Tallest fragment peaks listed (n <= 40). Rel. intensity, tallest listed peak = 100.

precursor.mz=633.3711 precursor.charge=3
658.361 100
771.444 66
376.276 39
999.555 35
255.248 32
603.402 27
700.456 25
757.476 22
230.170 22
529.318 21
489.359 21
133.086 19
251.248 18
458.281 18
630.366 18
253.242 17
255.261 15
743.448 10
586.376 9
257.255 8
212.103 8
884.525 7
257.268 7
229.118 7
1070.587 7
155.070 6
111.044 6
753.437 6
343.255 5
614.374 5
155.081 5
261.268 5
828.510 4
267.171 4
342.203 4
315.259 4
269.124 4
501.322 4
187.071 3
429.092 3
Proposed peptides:
- (tmt)-IDAELLDAAGPNLK(tmt) | secure, 99%
PTMs: a TMT 6/10/11-plex tag on the N-terminus and a TMT 6/10/11-plex tag on K14
Monoisotopic mass: 1897.0926 Da
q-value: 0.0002
Source protein: Glyoxylate reductase/hydroxypyruvate reductase (A0A3Q2GP95)
What each peak is:
- int. GP, 155.08
- int. DA, 187.07
- int. PN, 212.10
- int. LD, 229.12
- intact tag, 230.17
- int. GPN, 269.12
- a1, 315.26
- int. LLD, 342.20
- b1, 343.26
- y1, 376.28
- b2, 458.28
- y2, 489.36
- a3, 501.32
- b3, 529.32
- y3-NH3, 586.38
- y3, 603.40
- a4, 630.37
- b4, 658.36
- y4, 700.46
- a5, 743.45
- b5-H2O, 753.44
- y5, 757.48
- b5, 771.44
- y6, 828.51
- b6, 884.53
- b7, 999.56
- b8, 1070.59

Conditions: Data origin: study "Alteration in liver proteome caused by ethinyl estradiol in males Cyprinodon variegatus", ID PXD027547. Source organism: Cyprinodon variegatus. Sample details: run type: fraction series; material: liver; sex: male; TMT mix: 5 ethinyl estradiol 100 ng/L pools and 5 solvent control (DMSO) pools; time: 7 days exposure. The sample was digested using trypsin. The instrument used was LTQ Orbitrap Elite.